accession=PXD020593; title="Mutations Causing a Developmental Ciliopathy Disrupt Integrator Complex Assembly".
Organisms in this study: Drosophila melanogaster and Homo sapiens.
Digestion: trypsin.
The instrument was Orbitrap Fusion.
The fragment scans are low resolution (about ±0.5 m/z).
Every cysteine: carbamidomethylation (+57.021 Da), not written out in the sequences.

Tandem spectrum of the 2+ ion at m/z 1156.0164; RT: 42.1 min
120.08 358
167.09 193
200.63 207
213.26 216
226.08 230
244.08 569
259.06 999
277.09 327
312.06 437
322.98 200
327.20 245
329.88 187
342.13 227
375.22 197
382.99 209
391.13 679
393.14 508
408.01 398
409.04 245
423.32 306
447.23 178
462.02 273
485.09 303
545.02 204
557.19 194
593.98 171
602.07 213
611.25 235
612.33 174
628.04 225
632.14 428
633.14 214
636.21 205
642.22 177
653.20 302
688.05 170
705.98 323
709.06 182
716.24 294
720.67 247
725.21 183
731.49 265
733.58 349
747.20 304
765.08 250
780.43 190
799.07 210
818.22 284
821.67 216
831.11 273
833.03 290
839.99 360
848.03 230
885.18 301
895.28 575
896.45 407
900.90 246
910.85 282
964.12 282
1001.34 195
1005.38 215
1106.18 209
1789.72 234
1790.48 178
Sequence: (ac)-SFMNPVDMVDEDAADLQFPK (99%)
PTMs: acetylation on the N-terminus | Molecular formula: C101H151N23O35S2 | Precursor error: -0.1 ppm | Share of listed intensity explained: 35% | Cleavages seen: 10 of 19 | Precursor neutral mass: 2310.018 Da | Order taken from the database: S1-F2, P5-D7, V9-A13, L16-Q17, P19-K20
Peak assignments: 244.08 (y2) | 391.13 (y3) | 632.14 (y5) | 747.20 (y6) | 818.22 (y7) | 1789.72 (y16) | 895.28 (y16^2) | 277.09 (b2) | 408.01 (b3) | 833.03 (b7) | 964.12 (b8) | 226.08 (y2-H2O) | 259.06 (b2-H2O) | 602.07 (b5-NH3) | 120.08 (imm F) | 633.14 (y5+i)